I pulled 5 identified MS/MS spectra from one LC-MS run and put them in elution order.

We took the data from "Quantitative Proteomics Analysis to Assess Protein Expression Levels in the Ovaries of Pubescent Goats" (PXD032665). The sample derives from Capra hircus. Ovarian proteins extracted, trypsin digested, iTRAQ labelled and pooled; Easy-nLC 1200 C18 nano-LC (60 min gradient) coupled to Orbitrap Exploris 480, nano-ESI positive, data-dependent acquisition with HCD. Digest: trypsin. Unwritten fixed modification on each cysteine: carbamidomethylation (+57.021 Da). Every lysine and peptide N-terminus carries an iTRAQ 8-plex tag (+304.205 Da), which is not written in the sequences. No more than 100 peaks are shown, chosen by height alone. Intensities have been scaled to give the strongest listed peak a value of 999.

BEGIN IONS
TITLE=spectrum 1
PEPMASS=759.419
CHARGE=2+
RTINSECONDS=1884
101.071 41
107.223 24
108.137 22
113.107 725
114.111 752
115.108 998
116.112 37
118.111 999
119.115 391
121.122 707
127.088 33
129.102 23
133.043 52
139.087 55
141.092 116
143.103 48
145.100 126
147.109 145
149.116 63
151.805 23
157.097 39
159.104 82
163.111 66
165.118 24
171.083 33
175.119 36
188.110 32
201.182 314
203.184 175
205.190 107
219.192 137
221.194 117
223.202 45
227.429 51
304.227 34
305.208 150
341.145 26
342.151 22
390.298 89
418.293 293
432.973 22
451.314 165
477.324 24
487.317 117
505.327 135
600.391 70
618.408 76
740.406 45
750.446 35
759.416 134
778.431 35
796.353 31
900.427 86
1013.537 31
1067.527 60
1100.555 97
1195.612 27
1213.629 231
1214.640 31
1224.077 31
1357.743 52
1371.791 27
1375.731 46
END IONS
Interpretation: ISICSSDK
Confidence: 98%
Formula: C50[13C]14H112N16[15N]2O21S; Explained intensity: 71%; Protein match: Histone deacetylase (HDAC1, A0A8C2P5Y0); Protein positions: 405-412; Neutral mass: 1516.823 Da
Matched peaks:
m/z 113.11: reporter
m/z 114.11: reporter
m/z 115.11: reporter
m/z 116.11: reporter
m/z 118.11: reporter
m/z 119.12: reporter
m/z 121.12: reporter
m/z 133.04: imm. C(cam)
m/z 305.21: intact tag
m/z 390.30: a1
m/z 418.29: b1
m/z 451.31: y1
m/z 477.32: a2
m/z 487.32: b2-H2O
m/z 505.33: b2
m/z 600.39: b3-H2O
m/z 618.41: b3
m/z 740.41: y4
m/z 750.45: a4
m/z 759.42: precursor++
m/z 778.43: b4
m/z 900.43: y5
m/z 1013.54: y6
m/z 1067.53: b7
m/z 1100.56: y7

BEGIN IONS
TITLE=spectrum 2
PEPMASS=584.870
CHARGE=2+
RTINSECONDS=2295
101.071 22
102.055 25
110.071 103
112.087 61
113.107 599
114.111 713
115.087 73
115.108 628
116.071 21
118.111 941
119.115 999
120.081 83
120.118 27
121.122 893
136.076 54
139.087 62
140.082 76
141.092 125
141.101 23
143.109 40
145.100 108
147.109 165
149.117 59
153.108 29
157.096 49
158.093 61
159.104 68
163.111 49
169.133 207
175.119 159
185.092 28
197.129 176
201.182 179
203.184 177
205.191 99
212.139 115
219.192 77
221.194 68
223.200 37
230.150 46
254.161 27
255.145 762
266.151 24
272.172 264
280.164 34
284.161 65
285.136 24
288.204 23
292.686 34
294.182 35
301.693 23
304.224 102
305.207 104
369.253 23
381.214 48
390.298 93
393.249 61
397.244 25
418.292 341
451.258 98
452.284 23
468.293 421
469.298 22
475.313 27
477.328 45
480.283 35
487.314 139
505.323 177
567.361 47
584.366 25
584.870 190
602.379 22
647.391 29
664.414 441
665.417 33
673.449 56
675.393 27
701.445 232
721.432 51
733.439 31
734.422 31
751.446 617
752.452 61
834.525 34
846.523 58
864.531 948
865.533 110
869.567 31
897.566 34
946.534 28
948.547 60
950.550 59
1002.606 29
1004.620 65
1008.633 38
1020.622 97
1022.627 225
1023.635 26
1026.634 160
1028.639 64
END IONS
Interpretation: LSPVPVPR
Confidence: 99%
Formula: C47[13C]7H93N14[15N]O13; Explained intensity: 68%; Neutral mass: 1167.725 Da
Matched peaks:
m/z 112.09: imm. R-NH3
m/z 113.11: reporter
m/z 114.11: reporter
m/z 115.11: reporter
m/z 118.11: reporter
m/z 119.12: reporter
m/z 120.12: reporter
m/z 121.12: reporter
m/z 157.10: SP-CO internal
m/z 158.09: y1-NH3
m/z 169.13: PV-CO internal
m/z 175.12: y1
m/z 185.09: SP internal
m/z 197.13: PV internal
m/z 254.16: y2-H2O
m/z 255.15: y2-NH3
m/z 266.15: SPV-H2O internal
m/z 272.17: y2
m/z 284.16: SPV internal
m/z 294.18: PVP internal
m/z 381.21: SPVP internal
m/z 390.30: a1
m/z 393.25: PVPV internal
m/z 418.29: b1
m/z 451.26: y4-NH3
m/z 468.29: y4
m/z 469.30: y4 iso1
m/z 477.33: a2
m/z 487.31: b2-H2O
m/z 505.32: b2
m/z 567.36: y5
m/z 584.87: precursor++
m/z 602.38: b3
m/z 647.39: y6-NH3
m/z 664.41: y6
m/z 665.42: y6 iso1
m/z 701.45: b4
m/z 733.44: y7-H2O
m/z 734.42: y7-NH3
m/z 751.45: y7
m/z 752.45: y7 iso1
m/z 897.57: b6

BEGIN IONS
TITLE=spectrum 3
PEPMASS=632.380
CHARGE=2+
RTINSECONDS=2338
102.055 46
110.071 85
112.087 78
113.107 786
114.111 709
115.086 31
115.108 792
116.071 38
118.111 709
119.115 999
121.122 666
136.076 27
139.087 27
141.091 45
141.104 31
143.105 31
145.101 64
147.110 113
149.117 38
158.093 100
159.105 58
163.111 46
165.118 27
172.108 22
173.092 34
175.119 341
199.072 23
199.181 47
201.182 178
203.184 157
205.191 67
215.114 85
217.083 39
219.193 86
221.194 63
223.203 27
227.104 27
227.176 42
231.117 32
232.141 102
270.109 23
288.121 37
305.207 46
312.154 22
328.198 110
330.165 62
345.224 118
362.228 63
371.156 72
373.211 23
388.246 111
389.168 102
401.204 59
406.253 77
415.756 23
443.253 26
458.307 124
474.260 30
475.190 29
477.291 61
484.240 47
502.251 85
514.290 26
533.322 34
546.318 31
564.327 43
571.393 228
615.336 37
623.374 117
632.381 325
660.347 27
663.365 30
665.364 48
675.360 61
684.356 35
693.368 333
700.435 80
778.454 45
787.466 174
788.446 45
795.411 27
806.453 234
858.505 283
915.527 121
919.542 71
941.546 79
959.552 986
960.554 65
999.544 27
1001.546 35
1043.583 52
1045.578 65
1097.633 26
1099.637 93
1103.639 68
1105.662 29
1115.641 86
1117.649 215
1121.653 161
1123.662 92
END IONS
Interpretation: TASEIILGR
Confidence: 99%
Formula: C48[13C]7H98N15[15N]O17; Explained intensity: 64%; Neutral mass: 1262.745 Da
Matched peaks:
m/z 102.06: imm. E
m/z 112.09: imm. R-NH3
m/z 113.11: reporter
m/z 114.11: reporter
m/z 115.11: reporter
m/z 118.11: reporter
m/z 119.12: reporter
m/z 121.12: reporter
m/z 158.09: y1-NH3
m/z 175.12: y1
m/z 215.11: y2-NH3
m/z 232.14: y2
m/z 270.11: ASE-H2O internal
m/z 288.12: ASE internal
m/z 312.15: SEI-H2O internal
m/z 328.20: y3-NH3
m/z 330.17: SEI internal
m/z 345.22: y3
m/z 401.20: ASEI internal
m/z 406.25: b1
m/z 443.25: SEII internal
m/z 458.31: y4
m/z 477.29: b2
m/z 546.32: b3-H2O
m/z 564.33: b3
m/z 571.39: y5
m/z 623.37: precursor-H2O++
m/z 632.38: precursor++
m/z 675.36: b4-H2O
m/z 693.37: b4
m/z 700.44: y6
m/z 787.47: y7
m/z 788.45: b5-H2O
m/z 806.45: b5
m/z 858.51: y8
m/z 919.54: b6

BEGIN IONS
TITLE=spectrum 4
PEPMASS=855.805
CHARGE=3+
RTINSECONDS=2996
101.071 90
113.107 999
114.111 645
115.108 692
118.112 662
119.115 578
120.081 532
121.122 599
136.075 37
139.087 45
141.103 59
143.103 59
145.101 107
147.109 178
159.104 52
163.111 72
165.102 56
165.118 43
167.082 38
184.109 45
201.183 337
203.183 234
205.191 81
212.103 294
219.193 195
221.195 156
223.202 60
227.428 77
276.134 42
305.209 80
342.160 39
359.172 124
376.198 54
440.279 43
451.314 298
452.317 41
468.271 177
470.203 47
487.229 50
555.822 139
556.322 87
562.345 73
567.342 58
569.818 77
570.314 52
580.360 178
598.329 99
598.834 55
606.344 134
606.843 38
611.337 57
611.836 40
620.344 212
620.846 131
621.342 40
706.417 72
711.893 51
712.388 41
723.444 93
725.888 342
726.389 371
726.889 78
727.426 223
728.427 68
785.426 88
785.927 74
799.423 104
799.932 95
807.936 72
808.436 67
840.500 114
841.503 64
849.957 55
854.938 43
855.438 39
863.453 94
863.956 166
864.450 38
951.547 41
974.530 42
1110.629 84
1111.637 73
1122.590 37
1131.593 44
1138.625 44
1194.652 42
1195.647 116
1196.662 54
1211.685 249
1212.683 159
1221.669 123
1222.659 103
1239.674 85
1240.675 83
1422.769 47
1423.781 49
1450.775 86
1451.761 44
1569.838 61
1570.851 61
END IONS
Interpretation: YVRPGGGFTPNFQLFEK
Confidence: 99%
Formula: C107[13C]14H181N29[15N]2O30; Explained intensity: 68%; Neutral mass: 2564.393 Da
Matched peaks:
m/z 101.07: imm. Q
m/z 113.11: reporter
m/z 114.11: reporter
m/z 115.11: reporter
m/z 118.11: reporter
m/z 119.12: reporter
m/z 121.12: reporter
m/z 136.08: imm. Y
m/z 212.10: PGG internal
m/z 305.21: intact tag
m/z 359.17: PNF internal
m/z 440.28: a1
m/z 451.31: y1
m/z 452.32: y1 iso1
m/z 468.27: b1
m/z 487.23: PNFQ internal
m/z 562.35: y2-H2O
m/z 567.34: b2
m/z 569.82: b8++
m/z 580.36: y2
m/z 606.34: y7-H2O++
m/z 606.84: y7-H2O++ iso1
m/z 611.34: b9-H2O++
m/z 611.84: b9-H2O++ iso1
m/z 620.34: b9++
m/z 620.85: b9++ iso1
m/z 621.34: b9++ iso2
m/z 706.42: b3-NH3
m/z 723.44: b3
m/z 725.89: b11++
m/z 726.39: b11++ iso1
m/z 726.89: b11++ iso2
m/z 727.43: y3
m/z 728.43: y3 iso1
m/z 799.42: b12++
m/z 863.45: b13++
m/z 863.96: b13++ iso1
m/z 864.45: b13++ iso2
m/z 951.55: y5-NH3
m/z 974.53: b7-NH3
m/z 1110.63: a8
m/z 1111.64: a8 iso1
m/z 1138.63: b8
m/z 1211.69: a9
m/z 1212.68: a9 iso1
m/z 1221.67: b9-H2O
m/z 1239.67: b9
m/z 1240.68: b9 iso1
m/z 1422.77: a11
m/z 1423.78: a11 iso1
m/z 1450.78: b11

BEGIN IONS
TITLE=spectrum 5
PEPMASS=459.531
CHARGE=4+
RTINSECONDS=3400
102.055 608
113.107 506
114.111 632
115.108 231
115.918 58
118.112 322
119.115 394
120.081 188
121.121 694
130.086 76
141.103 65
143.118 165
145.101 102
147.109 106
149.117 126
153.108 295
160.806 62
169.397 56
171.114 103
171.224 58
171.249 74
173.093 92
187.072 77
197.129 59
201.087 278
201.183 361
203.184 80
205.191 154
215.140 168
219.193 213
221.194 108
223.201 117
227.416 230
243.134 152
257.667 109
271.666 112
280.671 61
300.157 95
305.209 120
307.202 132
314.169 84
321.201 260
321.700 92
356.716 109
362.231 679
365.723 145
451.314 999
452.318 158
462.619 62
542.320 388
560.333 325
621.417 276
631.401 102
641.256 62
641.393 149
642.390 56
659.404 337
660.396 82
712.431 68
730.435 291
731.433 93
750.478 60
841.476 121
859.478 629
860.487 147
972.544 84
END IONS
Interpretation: GPTVAEILEGLK
Confidence: 99%
Formula: C69[13C]14H143N19[15N]2O24; Explained intensity: 67%; Protein match: Serpin domain-containing protein (LOC102174926, A0A452DZU0); Protein positions: 149-160; Neutral mass: 1834.095 Da
Matched peaks:
m/z 102.06: imm. E
m/z 113.11: reporter
m/z 114.11: reporter
m/z 115.11: reporter
m/z 118.11: reporter
m/z 119.12: reporter
m/z 121.12: reporter
m/z 173.09: AE-CO internal
m/z 187.07: EG internal
m/z 201.09: AE internal
m/z 243.13: EI internal
m/z 305.21: intact tag
m/z 314.17: AEI internal
m/z 362.23: b1
m/z 451.31: y1
m/z 452.32: y1 iso1
m/z 542.32: b3-H2O
m/z 560.33: b3
m/z 621.42: y3
m/z 631.40: a4
m/z 641.39: b4-H2O
m/z 659.40: b4
m/z 712.43: b5-H2O
m/z 730.44: b5
m/z 731.43: b5 iso1
m/z 841.48: b6-H2O
m/z 859.48: b6
m/z 860.49: b6 iso1
m/z 972.54: b7